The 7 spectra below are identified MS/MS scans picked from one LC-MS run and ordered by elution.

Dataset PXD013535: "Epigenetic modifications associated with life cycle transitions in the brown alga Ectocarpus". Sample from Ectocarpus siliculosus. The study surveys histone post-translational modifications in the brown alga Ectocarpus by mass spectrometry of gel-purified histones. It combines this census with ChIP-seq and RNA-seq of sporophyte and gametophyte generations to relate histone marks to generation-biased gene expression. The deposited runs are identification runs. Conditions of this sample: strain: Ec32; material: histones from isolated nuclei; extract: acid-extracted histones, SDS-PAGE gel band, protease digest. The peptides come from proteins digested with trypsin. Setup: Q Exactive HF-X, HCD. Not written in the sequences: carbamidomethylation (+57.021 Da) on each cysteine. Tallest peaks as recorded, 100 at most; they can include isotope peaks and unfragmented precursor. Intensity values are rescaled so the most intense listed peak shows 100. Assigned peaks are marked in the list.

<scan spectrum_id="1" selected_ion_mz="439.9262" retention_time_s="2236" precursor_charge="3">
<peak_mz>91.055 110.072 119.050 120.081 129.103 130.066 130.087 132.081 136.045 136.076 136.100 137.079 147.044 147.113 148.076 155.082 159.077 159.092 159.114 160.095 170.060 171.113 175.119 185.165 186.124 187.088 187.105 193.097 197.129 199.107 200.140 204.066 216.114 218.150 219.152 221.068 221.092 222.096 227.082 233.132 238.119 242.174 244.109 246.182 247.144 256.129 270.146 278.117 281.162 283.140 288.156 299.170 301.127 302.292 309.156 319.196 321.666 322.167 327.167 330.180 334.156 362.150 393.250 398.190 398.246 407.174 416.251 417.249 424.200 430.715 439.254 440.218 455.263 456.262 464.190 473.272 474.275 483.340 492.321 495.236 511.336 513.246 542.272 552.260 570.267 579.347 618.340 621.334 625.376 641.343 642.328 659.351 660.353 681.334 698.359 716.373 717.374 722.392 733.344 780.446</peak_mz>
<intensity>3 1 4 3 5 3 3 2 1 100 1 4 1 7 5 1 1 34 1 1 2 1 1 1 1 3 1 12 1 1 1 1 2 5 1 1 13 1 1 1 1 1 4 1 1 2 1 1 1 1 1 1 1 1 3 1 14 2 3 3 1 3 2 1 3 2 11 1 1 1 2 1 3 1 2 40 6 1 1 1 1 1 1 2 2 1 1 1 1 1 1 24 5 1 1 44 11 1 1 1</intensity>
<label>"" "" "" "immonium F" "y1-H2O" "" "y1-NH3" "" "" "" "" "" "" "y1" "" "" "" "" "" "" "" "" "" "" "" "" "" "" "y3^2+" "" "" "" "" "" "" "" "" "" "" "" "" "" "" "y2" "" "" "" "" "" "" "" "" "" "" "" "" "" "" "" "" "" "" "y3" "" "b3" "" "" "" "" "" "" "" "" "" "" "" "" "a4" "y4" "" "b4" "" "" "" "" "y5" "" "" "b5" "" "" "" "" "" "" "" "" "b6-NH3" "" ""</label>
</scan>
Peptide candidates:
1. LRQINNSVFVK | probable, 90%
Theoretical neutral mass: 1316.7565 Da; Precursor mass error: +0.2 ppm; Intensity explained: 7%; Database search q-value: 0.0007; Taxon: Ectocarpus siliculosus
Further peaks fit a co-eluting peptide: YGWGPTAK/2 at m/z 440.22, with y2 218.150, b2 221.092, y3 319.196, b3 407.174, y4 416.251, b4 464.190, y5 473.272, y6 659.351, y7 716.373

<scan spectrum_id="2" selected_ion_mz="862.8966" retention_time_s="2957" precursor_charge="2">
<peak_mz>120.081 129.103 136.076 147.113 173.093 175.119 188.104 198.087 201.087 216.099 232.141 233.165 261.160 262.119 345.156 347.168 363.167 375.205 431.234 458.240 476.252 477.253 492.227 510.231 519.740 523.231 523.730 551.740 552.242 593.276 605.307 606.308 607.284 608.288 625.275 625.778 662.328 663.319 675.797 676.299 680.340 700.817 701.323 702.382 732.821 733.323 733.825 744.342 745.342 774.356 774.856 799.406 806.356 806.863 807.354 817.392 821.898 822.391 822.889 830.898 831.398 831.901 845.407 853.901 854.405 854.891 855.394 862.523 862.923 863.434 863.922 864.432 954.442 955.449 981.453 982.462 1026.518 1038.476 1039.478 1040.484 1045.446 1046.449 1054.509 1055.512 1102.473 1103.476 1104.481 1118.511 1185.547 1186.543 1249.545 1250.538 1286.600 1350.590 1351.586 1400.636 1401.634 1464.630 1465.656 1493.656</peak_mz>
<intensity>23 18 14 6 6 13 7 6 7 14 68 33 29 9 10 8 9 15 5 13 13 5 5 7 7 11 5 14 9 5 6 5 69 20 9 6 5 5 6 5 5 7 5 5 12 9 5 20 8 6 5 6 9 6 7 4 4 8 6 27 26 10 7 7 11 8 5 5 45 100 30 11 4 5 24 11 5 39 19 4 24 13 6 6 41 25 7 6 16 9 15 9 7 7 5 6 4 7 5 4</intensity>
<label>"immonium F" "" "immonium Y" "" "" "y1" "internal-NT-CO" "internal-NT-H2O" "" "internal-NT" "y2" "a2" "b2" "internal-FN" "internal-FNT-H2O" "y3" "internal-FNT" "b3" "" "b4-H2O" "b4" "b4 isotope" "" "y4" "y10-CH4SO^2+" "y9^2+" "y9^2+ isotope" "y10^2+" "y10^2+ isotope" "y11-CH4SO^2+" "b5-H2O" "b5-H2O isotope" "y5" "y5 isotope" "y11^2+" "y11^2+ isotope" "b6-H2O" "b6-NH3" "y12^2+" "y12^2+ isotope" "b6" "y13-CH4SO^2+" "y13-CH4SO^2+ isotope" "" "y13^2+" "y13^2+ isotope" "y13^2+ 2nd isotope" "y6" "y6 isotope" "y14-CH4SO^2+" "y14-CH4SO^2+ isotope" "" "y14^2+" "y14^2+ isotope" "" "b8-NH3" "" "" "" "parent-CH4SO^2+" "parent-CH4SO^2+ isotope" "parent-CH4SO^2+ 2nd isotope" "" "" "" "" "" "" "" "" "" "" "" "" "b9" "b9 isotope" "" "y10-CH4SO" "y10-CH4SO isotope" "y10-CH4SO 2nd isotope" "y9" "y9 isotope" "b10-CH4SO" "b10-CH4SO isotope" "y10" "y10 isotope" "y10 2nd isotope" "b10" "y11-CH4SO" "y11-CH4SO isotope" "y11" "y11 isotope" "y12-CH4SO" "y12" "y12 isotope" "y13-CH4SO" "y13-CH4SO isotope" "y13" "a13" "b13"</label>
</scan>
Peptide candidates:
1. IFNTFGPGM(ox)HPYDGR | confident, 99%
Theoretical neutral mass: 1723.7777 Da; Precursor mass error: +0.6 ppm; Intensity explained: 75%; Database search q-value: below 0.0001; Taxon: Ectocarpus siliculosus

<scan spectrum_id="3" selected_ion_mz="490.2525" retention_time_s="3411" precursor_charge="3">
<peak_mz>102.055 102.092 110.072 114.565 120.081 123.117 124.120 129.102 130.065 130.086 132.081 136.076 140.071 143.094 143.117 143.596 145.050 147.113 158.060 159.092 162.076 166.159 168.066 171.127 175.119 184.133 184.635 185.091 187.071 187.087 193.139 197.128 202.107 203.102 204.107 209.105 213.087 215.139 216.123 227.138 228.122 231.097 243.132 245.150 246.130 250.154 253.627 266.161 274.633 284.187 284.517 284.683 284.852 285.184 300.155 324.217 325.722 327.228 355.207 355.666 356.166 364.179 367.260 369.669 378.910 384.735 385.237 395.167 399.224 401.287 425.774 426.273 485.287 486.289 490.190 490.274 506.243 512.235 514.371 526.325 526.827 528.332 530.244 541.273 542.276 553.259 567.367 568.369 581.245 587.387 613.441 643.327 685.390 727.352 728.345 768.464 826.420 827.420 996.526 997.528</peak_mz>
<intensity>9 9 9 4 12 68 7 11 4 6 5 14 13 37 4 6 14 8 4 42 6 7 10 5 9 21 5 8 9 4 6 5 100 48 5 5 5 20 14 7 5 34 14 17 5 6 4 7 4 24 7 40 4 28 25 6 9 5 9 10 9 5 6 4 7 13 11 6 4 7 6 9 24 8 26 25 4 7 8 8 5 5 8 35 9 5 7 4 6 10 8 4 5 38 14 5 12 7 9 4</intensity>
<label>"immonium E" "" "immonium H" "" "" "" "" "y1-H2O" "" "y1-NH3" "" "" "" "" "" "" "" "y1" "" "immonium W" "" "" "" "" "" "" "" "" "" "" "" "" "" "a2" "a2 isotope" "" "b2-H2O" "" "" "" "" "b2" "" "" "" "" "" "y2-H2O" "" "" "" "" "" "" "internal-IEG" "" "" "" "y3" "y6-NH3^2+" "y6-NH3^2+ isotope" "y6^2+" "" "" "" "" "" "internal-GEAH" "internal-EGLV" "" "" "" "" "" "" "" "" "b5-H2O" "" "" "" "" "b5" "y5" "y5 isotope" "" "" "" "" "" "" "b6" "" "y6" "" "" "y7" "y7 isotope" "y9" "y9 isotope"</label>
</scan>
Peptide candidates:
1. TEIEGLVWGEAHK | confident, 99%
Theoretical neutral mass: 1467.7358 Da; Precursor mass error: -0.1 ppm; Intensity explained: 31%; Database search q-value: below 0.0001; Taxon: Ectocarpus siliculosus

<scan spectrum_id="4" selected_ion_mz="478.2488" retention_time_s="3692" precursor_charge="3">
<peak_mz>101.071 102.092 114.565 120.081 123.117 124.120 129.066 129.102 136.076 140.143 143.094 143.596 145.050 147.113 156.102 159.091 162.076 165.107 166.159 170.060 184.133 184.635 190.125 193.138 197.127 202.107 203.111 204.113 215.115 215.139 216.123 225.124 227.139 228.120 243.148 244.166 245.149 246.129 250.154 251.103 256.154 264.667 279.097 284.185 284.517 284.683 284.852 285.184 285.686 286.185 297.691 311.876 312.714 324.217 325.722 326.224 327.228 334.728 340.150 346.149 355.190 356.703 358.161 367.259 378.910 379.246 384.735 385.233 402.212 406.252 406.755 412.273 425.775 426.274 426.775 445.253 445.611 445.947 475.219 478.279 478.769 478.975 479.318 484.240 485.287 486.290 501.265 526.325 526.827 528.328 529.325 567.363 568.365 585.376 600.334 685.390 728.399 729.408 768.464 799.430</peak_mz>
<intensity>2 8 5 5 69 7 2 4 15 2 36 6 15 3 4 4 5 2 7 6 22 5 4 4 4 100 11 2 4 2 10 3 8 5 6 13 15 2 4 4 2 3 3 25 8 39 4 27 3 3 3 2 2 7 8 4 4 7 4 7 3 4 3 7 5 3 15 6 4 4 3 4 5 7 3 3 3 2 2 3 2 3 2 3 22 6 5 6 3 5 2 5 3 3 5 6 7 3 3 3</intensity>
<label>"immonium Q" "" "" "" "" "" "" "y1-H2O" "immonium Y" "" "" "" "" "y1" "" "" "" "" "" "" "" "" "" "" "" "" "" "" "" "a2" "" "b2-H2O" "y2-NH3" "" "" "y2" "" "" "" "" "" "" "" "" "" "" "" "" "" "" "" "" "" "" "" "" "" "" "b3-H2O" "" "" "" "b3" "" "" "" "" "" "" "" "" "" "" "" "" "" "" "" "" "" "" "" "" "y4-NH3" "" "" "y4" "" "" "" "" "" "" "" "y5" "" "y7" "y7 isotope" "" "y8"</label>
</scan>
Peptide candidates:
1. ELDYLAGAVQEPK | probable, 90%
Theoretical neutral mass: 1431.7246 Da; Precursor mass error: +0.0 ppm; Intensity explained: 10%; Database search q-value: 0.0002; Taxon: Ectocarpus siliculosus

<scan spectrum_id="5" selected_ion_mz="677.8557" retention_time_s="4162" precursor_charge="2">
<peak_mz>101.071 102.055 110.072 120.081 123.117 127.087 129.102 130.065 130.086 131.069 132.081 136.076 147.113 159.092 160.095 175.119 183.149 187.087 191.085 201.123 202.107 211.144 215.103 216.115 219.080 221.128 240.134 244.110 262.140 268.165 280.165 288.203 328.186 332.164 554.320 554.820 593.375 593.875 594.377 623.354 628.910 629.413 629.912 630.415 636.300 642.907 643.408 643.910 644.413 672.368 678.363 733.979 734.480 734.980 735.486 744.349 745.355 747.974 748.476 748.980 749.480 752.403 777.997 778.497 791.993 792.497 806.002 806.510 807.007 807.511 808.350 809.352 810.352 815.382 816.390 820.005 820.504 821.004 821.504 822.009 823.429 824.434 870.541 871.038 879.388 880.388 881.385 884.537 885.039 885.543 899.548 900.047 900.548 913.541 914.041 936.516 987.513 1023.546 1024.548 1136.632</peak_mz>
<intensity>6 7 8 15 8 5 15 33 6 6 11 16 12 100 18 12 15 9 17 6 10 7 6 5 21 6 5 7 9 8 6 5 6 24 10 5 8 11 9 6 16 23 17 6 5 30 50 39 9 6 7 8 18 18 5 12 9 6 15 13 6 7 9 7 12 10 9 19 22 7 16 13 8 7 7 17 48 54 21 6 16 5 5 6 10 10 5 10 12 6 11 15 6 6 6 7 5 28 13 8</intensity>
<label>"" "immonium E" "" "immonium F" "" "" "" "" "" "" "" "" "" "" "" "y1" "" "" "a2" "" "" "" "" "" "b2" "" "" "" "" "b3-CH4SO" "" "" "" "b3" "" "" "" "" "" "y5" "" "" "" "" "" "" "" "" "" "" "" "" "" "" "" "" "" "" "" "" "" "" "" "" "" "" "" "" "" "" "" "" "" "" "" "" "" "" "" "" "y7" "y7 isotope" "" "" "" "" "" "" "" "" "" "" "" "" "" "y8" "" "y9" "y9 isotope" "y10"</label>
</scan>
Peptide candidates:
1. M(ox)AISLAESTLFR | confident, 99%
Theoretical neutral mass: 1353.6962 Da; Precursor mass error: +0.4 ppm; Intensity explained: 14%; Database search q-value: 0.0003; Taxon: Ectocarpus siliculosus

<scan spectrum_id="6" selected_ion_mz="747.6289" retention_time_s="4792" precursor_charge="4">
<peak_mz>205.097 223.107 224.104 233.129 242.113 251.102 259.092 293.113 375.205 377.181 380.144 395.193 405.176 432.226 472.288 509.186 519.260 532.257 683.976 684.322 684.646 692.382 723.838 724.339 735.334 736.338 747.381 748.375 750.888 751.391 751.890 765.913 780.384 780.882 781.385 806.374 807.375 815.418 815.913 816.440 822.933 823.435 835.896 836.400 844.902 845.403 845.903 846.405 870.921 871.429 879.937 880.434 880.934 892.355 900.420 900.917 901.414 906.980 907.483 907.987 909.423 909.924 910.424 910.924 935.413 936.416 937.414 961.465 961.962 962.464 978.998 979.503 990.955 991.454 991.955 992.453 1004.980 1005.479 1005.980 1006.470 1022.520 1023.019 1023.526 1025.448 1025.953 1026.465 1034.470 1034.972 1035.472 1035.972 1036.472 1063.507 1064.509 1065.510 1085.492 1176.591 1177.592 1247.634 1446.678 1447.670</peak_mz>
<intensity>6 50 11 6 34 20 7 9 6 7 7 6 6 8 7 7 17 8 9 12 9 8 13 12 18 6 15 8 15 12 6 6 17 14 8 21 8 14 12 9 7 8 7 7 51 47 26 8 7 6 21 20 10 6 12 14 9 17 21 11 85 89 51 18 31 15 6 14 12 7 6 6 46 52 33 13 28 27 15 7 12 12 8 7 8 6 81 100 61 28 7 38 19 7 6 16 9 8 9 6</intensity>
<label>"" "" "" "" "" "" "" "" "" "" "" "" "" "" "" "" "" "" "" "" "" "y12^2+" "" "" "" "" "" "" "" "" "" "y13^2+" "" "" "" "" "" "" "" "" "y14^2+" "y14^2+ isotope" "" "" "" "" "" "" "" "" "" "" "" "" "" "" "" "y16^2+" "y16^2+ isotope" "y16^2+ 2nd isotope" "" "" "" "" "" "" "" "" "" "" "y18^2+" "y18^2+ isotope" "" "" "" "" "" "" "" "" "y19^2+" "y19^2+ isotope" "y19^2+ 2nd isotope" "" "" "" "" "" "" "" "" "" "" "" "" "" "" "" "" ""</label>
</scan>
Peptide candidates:
1. WGVNVQPYSGSPANFAAYTALLRPHDR | probable, 90%
Theoretical neutral mass: 2986.4838 Da; Precursor mass error: +0.9 ppm; Intensity explained: 7%; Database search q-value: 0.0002; Taxon: Ectocarpus siliculosus

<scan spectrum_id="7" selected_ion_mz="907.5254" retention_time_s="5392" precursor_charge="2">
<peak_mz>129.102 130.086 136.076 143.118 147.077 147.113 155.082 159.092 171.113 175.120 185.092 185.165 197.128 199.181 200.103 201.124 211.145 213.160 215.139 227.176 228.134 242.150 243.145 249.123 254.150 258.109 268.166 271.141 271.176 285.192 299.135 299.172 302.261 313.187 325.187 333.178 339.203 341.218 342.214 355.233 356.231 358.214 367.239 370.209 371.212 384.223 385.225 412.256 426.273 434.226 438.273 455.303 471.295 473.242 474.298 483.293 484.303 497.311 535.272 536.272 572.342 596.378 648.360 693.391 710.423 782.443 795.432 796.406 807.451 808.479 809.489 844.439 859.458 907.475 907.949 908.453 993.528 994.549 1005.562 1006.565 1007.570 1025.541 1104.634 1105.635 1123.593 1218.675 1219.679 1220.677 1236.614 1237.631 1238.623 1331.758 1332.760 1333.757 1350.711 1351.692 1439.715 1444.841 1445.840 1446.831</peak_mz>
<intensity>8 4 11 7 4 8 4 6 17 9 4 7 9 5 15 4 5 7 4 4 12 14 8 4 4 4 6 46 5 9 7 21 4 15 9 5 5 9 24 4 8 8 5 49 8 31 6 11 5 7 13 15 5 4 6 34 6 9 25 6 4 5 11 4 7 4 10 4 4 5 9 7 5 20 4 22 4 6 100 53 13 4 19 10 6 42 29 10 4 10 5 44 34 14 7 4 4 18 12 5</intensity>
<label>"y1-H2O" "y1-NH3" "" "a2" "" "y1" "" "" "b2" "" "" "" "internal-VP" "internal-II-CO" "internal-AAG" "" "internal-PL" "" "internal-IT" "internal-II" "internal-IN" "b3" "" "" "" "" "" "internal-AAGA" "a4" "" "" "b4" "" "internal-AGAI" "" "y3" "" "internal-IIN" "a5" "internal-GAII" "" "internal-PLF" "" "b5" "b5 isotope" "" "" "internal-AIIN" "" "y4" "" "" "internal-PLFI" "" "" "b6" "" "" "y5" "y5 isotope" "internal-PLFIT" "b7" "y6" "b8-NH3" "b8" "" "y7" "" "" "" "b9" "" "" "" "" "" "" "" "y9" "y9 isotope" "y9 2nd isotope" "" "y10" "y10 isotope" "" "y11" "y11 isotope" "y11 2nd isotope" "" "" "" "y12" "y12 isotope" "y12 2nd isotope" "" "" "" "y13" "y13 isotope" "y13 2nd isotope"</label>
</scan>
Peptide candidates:
1. VAAGAIINVPLFITTGEK | confident, 99%
Theoretical neutral mass: 1813.0349 Da; Precursor mass error: +0.7 ppm; Intensity explained: 70%; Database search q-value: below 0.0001; Taxon: Ectocarpus siliculosus